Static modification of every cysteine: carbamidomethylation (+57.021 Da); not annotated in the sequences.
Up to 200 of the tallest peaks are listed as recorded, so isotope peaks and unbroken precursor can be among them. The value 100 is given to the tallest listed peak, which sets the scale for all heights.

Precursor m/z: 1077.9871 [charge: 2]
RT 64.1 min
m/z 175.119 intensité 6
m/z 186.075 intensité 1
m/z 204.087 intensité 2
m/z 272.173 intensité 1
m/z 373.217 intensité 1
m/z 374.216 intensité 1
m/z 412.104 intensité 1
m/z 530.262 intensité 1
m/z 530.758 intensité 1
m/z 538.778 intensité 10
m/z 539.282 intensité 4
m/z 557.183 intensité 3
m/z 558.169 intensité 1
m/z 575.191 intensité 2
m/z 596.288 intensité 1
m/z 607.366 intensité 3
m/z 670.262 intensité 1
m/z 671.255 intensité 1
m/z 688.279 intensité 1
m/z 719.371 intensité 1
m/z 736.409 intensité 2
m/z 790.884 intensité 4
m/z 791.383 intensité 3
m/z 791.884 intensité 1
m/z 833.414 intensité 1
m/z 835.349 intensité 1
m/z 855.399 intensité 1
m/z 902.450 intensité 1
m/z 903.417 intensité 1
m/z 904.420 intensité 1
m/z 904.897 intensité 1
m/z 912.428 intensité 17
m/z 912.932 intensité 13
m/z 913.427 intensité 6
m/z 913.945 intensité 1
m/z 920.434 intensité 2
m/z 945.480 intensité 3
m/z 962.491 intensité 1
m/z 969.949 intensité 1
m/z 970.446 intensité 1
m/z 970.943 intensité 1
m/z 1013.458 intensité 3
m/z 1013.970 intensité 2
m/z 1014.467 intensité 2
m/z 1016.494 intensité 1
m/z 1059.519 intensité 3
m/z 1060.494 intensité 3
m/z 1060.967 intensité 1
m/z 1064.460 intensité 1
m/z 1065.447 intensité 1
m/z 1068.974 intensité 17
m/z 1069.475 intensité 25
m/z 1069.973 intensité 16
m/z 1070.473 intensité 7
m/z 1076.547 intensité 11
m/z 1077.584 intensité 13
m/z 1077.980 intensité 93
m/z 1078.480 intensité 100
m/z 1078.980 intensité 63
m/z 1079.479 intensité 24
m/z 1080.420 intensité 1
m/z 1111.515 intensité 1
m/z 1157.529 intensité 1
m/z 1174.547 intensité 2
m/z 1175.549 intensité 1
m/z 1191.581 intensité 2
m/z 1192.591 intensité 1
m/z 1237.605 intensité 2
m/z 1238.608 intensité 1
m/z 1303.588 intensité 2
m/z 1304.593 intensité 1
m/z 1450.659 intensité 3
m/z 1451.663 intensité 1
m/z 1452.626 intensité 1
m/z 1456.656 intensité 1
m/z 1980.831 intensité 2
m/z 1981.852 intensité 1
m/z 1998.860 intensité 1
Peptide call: ESDNELFEDNPEEYIRR, probability 99%
Modified residues: none
Formula: C91H135N25O36
Calculated monoisotopic mass: 2153.9502 Da
Mass error: +4.4 ppm
Protein match: Exportin-2 (100123062, A0A7M7G7W3)
Residues: 357-373
Measured neutral mass: 2153.960 Da
Order not fixed by the main ion series: P11-E12, Y14-R16
Fragment assignments: y1 (175.119), y8-NH3(2+) (530.262), y8(2+) (538.778), y8(2+) 13C (539.282), b5-H2O (557.183), b5-NH3 (558.169), b5 (575.191), y9(2+) (596.288), y4 (607.366), b6-H2O (670.262), b6-NH3 (671.255), b6 (688.279), y5-NH3 (719.371), y5 (736.409), y12(2+) (790.884), y12(2+) 13C (791.383), y12(2+) 13C2 (791.884), b7 (835.349), y13(2+) (855.399), y14-H2O(2+) (903.417), y14(2+) (912.428), y14(2+) 13C (912.932), y14(2+) 13C2 (913.427), y7-NH3 (945.480), y7 (962.491), y15(2+) (969.949), y15(2+) 13C (970.446), y15(2+) 13C2 (970.943), y16(2+) (1013.458), y8-NH3 (1059.519), prec-H2O(2+) (1068.974), prec-NH3(2+) (1069.475), prec-NH3(2+) 13C (1069.973), prec-NH3(2+) 13C2 (1070.473), prec(2+) (1077.980), prec(2+) 13C (1078.480), prec(2+) 13C2 (1078.980), prec(2+) 13C3 (1079.479), y9-NH3 (1174.547), y9-NH3 13C (1175.549), y9 (1191.581), y9 13C (1192.591), y10-NH3 (1303.588), y10-NH3 13C (1304.593), y11-NH3 (1450.659), y11-NH3 13C (1451.663), b16 (1980.831)

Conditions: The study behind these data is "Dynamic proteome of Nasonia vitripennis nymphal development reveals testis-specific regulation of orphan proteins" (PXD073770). The sample was sourced from Nasonia vitripennis. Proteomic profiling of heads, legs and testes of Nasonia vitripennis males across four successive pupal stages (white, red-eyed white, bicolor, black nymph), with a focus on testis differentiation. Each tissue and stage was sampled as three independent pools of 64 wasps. Digestion: trypsin. Spectrometer: Q Exactive HF.